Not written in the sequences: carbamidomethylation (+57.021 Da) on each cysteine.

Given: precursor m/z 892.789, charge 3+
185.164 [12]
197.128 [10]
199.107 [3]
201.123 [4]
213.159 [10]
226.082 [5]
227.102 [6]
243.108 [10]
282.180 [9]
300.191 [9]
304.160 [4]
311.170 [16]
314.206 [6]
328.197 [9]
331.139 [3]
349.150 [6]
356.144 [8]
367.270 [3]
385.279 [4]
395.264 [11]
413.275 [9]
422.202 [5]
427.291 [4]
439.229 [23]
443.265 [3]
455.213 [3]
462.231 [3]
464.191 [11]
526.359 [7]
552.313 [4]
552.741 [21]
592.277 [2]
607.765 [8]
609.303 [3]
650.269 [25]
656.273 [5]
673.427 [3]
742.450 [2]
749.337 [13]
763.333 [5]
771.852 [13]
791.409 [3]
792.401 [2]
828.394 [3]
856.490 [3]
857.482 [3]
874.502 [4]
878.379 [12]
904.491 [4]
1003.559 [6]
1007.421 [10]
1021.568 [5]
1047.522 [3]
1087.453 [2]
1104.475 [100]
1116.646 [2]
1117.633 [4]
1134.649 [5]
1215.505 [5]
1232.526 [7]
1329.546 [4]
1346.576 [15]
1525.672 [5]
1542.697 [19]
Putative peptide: LVSLIFNSFLPVNQPEEVWCER (prob. 0.99)
Elemental formula: C123H186N30O35S; Calculated mass: 2675.3418 Da; Matched intensity: 89%; Cleavages seen: 17 of 21; Taxon: Homo sapiens; Neutral mass: 2675.345 Da; Order not fixed by the main ion series: L1-V2, N7-S8, P11-V12, E21-R22
Peak assignments: a2 = 185.164, int(PV) = 197.128, int(PE-CO) = 199.107, int(SL) = 201.123, b2 = 213.159, int(PE) = 227.102, int(NQ) = 243.108, b3-H2O = 282.180, b3 = 300.191, y2 = 304.160, int(PVN) = 311.170, int(SLI) = 314.206, int(FNS-H2O) = 331.139, int(FNS) = 349.150, int(PEE) = 356.144, a4 = 385.279, b4-H2O = 395.264, b4 = 413.275, int(PVNQ) = 439.229, int(PEEV) = 455.213, int(IFNS) = 462.231, y3 = 464.191, b5 = 526.359, y8^2 = 552.741, y9-H2O^2 = 607.765, y4 = 650.269, b6 = 673.427, y5 = 749.337, y12-NH3^2 = 763.333, y12^2 = 771.852, y13^2 = 828.394, b8-H2O = 856.490, b8-NH3 = 857.482, b8 = 874.502, y6 = 878.379, b9-H2O = 1003.559, y7 = 1007.421, b9 = 1021.568, y8-NH3 = 1087.453, y8 = 1104.475, b10-H2O = 1116.646, b10-NH3 = 1117.633, b10 = 1134.649, y9-NH3 = 1215.505, y9 = 1232.526, y10-NH3 = 1329.546, y10 = 1346.576, y12-NH3 = 1525.672, y12 = 1542.697

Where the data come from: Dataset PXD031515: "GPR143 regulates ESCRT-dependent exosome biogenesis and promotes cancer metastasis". The sample was sourced from Homo sapiens. Spectrometer: Q Exactive.